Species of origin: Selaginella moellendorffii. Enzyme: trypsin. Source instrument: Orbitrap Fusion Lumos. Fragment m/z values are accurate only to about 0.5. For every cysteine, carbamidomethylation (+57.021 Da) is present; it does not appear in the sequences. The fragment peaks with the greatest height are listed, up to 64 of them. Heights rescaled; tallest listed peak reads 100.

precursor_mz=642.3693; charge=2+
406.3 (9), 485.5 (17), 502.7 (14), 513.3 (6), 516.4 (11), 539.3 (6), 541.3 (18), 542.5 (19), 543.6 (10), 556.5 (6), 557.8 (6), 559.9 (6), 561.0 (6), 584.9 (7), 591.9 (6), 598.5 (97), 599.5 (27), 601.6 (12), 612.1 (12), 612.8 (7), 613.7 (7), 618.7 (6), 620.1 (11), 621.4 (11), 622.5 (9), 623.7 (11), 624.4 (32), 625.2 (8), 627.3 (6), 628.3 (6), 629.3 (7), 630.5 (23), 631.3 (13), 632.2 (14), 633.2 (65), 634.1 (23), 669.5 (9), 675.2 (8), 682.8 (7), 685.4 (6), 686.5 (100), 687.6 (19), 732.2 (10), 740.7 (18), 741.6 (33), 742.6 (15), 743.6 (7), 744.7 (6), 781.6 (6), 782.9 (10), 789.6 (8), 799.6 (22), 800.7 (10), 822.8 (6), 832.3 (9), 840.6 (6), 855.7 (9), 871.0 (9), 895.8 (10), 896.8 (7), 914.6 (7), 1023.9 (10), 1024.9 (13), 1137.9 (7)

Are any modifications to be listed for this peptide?
No modifications to list.

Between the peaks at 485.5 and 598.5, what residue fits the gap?
They sit 113.0 apart, and that matches leucine or isoleucine (L/I) (residue mass 113.1).

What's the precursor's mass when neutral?
1282.724 Da, where the mass equals 2 times (m/z − 1.00728).

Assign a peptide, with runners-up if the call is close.
KITAALPSLQNQ [fairly high]

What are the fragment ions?
| m/z | ion |
|---|---|
| 485.5 | b(5) |
| 598.5 | b(6) |
| 599.5 | b(6) iso1 |
| 633.2 | prec-H2O^2 |
| 669.5 | y(6)-NH3 |
| 686.5 | y(6) |
| 687.6 | y(6) iso1 |
| 781.6 | y(7)-H2O |
| 799.6 | y(7) |
| 800.7 | y(7) iso1 |
| 895.8 | b(9) |
| 896.8 | b(9) iso1 |
| 1023.9 | b(10) |
| 1137.9 | b(11) |

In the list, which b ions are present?
b5, b6, b9, b10 and b11.

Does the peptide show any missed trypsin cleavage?
Count: 1. Location: after K1.

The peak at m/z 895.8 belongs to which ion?
m/z 895.8 is due to b(9), that is, the first 9 residues (KITAALPSL), charge 1+.

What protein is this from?
DJ-1/PfpI domain-containing protein (SELMODRAFT_270751, D8RD66), residues 205 to 216.